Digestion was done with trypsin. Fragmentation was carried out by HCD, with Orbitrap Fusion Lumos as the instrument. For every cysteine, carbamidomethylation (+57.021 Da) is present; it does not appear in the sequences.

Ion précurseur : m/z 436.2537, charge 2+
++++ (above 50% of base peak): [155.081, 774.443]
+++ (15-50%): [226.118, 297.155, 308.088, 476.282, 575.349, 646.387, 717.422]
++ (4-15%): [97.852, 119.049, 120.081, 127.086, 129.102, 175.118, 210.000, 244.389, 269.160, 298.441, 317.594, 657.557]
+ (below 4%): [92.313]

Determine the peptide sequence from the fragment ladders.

From precursor m/z 436.2537 and charge 2+, the neutral mass comes to 870.493 Da.

y series read C-terminus first; origin at water plus a proton (19.018):
y1 175.118: +156.100 = R
y(n) 476.282: +301.164 = a stretch that the mass alone does not identify
y(n) 575.349: +99.067 = V
y(n) 646.387: +71.038 = A
y(n) 717.422: +71.035 = A
y(n) 774.443: +57.021 = G
From: last y ion; to: whole peptide (MH+); difference: 97.06 = P

b series from the N-terminal end, starting value H+ (1.007):
b2 155.081: +154.074 = a gap consistent with G + P
b3 226.118: +71.037 = A
b4 297.155: +71.037 = A

Partial sequence: PGAAV<gap 301.164>R.

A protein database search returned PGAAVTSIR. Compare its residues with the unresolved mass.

The gap of 301.164 is TSI, calculated 301.164.
Peptide mass: 870.492 Da (calculated).

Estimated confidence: 99%
Identified fragments:
y8 774.443
b2 155.081
y7 717.422
y5 575.349
b3 226.118
y4 476.282
y6 646.387
b4 297.155
a4 269.160
a2 127.086
y1 175.118